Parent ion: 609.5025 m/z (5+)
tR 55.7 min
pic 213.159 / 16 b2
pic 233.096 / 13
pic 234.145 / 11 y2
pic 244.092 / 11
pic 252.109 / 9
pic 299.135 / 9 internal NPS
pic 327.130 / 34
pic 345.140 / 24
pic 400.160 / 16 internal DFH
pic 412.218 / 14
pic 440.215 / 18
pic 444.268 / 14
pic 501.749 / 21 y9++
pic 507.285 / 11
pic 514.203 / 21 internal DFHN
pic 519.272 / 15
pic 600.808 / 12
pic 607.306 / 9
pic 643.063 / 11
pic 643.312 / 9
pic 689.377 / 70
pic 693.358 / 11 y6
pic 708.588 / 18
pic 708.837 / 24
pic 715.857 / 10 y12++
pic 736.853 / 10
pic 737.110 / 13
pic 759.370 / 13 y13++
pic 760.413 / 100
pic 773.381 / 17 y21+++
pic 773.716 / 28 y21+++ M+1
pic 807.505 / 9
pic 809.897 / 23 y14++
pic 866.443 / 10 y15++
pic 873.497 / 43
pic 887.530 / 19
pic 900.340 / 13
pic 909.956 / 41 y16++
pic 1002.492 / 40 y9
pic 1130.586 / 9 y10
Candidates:
1. VIDFHNPSDSISITSHYKPPDC(cam)SVLSK: 0.90
Calculated mass: 3042.4757 Da; Precursor error: +0.1 ppm; Share of listed intensity explained: 36%; Backbone bonds with an ion: 11 of 26; From protein: Peptidyl-prolyl cis-trans isomerase FKBP9 (FKBP9, O95302); Organism: Homo sapiens

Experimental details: Source organism: Homo sapiens. Recorded for this sample: strain: HCA2-hTert; material: primary fibroblasts; genotype: ATG7 knockout; treatment: heavy SILAC labeling (13C6 Arg, 13C6 Lys); time: 2 days of labeling; medium: SILAC MEM with 15% dialyzed FBS; setting: confluent quiescent culture. For these spectra the fragmentation method was HCD.